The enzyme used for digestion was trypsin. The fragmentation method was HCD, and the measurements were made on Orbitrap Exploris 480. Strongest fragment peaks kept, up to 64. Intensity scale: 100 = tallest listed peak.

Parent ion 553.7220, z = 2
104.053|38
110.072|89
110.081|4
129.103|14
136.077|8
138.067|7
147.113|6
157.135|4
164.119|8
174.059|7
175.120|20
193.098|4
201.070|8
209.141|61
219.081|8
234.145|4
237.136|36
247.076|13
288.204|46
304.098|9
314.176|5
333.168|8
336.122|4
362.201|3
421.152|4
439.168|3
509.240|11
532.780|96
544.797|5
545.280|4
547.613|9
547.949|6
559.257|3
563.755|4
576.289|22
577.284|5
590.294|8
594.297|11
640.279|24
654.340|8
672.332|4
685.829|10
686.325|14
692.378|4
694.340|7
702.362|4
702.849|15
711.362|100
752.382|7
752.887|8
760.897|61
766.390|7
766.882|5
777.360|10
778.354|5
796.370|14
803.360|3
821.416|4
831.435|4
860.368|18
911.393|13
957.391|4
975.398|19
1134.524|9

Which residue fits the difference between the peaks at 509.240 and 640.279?
For a gap of 131.039, the match is methionine (M), with residue mass 131.040.

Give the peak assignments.
immonium M = 104.053, y1-H2O = 129.103, immonium Y = 136.077, y1 = 147.113, a2 = 219.081, y2 = 234.145, b2 = 247.076, b3 = 304.098, y3 = 362.201, y4 = 509.240, y5 = 640.279, y7-CH4SO = 796.370, y7 = 860.368, y8-CH4SO = 911.393, y8-H2O = 957.391, y8 = 975.398

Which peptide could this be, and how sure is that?
MDGYMM(ox)QSK (confidence 0.95)

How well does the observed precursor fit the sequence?
Referenced to the computed m/z of 553.7194, the error is +4.7 ppm.